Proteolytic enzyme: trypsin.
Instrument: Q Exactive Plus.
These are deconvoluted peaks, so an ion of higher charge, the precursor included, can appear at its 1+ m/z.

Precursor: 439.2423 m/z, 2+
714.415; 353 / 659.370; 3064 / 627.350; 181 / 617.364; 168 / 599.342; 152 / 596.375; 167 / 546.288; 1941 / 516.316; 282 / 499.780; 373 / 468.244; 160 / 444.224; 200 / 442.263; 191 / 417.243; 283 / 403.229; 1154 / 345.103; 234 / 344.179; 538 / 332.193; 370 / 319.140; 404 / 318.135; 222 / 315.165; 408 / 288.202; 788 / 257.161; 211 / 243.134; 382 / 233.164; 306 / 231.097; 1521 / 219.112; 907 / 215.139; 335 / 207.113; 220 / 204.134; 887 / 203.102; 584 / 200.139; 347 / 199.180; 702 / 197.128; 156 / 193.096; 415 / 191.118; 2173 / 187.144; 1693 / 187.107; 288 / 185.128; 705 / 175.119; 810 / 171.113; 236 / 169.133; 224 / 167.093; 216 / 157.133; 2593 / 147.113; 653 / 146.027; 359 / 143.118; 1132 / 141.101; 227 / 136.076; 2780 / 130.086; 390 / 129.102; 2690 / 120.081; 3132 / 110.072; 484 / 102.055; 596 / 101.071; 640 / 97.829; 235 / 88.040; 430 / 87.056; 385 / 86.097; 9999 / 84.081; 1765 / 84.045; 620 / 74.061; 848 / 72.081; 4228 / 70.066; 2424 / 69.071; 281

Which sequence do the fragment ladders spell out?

Precursor m/z 439.2423 at 2+ works out to 876.470 Da neutral mass.

y ions: C-terminus first, starting mass water plus a proton (19.018):
y1 175.119: +156.101 = R
y2 288.202: +113.083 = L/I
y3 417.243: +129.041 = E
y4 546.288: +129.045 = E
y5 659.370: +113.082 = L/I
Taking the last y ion from MH+ leaves 218.11 = maybe A + F; order not shown

Start at 1.007 (a proton) and follow the b series from the N-terminus:
b2 219.112: +218.105 = maybe A + F; order not shown
b3 332.193: +113.081 = L/I

Together the steps give <218.105>LEELR, with each open stretch written as its mass. Leu and Ile weigh the same, so both are written L.

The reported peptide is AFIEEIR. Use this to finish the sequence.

The gap of 218.105 is AF, calculated 218.106.
Its calculated mass is 876.471 Da, and the precursor gives 876.470.

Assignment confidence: 95%
Explained peaks: 84.05 [immonium E-H2O], 86.10 [immonium L/I], 102.06 [immonium E], 120.08 [immonium F], 175.12 [y1], 191.12 [a2], 219.11 [b2], 288.20 [y2], 332.19 [b3], 417.24 [y3], 546.29 [y4], 659.37 [y5]